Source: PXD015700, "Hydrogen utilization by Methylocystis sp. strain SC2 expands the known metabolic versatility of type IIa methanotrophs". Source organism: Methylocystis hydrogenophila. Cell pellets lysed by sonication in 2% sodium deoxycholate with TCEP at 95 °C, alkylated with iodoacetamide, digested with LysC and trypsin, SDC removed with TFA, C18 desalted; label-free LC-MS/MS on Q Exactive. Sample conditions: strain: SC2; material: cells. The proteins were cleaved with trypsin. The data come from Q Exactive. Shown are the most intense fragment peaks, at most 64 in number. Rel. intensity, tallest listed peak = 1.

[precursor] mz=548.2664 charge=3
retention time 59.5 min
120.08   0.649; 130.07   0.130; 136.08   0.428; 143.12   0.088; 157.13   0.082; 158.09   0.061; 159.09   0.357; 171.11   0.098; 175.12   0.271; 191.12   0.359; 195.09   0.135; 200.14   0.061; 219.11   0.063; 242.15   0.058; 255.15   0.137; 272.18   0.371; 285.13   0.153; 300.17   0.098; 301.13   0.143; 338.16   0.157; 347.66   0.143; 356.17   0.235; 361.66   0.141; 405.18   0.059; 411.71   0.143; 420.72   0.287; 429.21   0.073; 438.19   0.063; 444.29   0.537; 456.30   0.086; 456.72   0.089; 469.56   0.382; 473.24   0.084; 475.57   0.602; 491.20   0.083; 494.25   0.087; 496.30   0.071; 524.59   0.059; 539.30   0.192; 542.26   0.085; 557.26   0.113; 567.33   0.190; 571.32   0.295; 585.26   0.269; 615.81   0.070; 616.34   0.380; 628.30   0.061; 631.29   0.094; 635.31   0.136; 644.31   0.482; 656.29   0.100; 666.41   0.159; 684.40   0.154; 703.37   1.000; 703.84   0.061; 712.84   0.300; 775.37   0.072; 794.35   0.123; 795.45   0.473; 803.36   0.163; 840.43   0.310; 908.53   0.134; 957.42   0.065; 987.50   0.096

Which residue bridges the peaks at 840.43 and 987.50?
A gap of 147.07 fits phenylalanine (F), residue mass 147.07.

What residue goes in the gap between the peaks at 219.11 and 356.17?
The spacing of 137.06 matches histidine (H), whose residue mass is 137.06.

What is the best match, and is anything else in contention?
AFHGGWFHSGDLGVR [0.99]

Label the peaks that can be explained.
120.08: immonium F; 143.12: int. LG-CO; 158.09: y(1)-NH3; 159.09: immonium W; 171.11: int. LG; 175.12: y(1); 191.12: a(2); 195.09: int. HG; 219.11: b(2); 285.13: int. FH; 301.13: int. GGW; 338.16: b(3)-H2O; 356.17: b(3); 411.71: y(8)-H2O++; 420.72: y(8)++; 438.19: int. HGGW; 444.29: y(4); 475.57: y(13)+++; 494.25: y(9)++; 524.59: y(14)+++; 542.26: prec-H2O+++; 615.81: y(11)++; 616.34: y(6); 628.30: a(6); 635.31: y(12)-H2O++; 644.31: y(12)++; 656.29: b(6); 703.37: y(7); 703.84: y(13)-H2O++; 712.84: y(13)++; 775.37: a(7); 803.36: b(7); 840.43: y(8); 987.50: y(9)